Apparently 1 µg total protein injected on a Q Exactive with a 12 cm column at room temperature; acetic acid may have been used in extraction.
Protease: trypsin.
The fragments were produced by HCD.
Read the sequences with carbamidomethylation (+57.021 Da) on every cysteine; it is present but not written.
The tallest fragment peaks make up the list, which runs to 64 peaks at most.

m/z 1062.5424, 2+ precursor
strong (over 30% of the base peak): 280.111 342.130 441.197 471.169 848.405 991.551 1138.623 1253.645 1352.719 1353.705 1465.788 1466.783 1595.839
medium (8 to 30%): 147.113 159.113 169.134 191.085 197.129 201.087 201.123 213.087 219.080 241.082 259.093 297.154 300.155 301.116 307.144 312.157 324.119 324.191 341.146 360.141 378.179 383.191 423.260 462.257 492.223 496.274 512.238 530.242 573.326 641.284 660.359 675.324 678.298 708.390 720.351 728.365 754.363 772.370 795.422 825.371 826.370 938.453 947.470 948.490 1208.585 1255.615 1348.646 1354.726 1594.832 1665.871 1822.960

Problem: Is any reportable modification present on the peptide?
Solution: Reportable modification: yes; deamidation on Q2.

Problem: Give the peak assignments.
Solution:
* 147.11 = y_1
* 462.26 = y_4
* 708.39 = y_6
* 795.42 = y_7
* 991.55 = y_9
* 496.27 = y_9 2+
* 1138.62 = y_10
* 1253.65 = y_11
* 1352.72 = y_12
* 1465.79 = y_13
* 1594.83 = y_14
* 1665.87 = y_15
* 259.09 = b_2
* 360.14 = b_3
* 530.24 = b_5
* 772.37 = b_7
* 241.08 = b_2-H2O
* 342.13 = b_3-H2O
* 441.20 = b_4-H2O
* 512.24 = b_5-H2O
* 641.28 = b_6-H2O
* 754.36 = b_7-H2O
* 169.13 = internal-PV-CO
* 197.13 = internal-PV
* 201.09 = internal-AE
* 201.12 = internal-TV
* 300.16 = internal-VAE
* 1466.78 = y_13 M+1
* 1595.84 = y_14 M+1

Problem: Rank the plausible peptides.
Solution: EQ(deam)TVAELVDFPVSFVESVK
Estimated probability: 95%

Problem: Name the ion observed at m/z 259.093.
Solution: m/z 259.093: b_2, the first 2 residues (EQ), charge 1+.

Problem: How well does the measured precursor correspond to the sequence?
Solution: The calculated m/z comes out at 1062.5410, for an error of +1.3 ppm.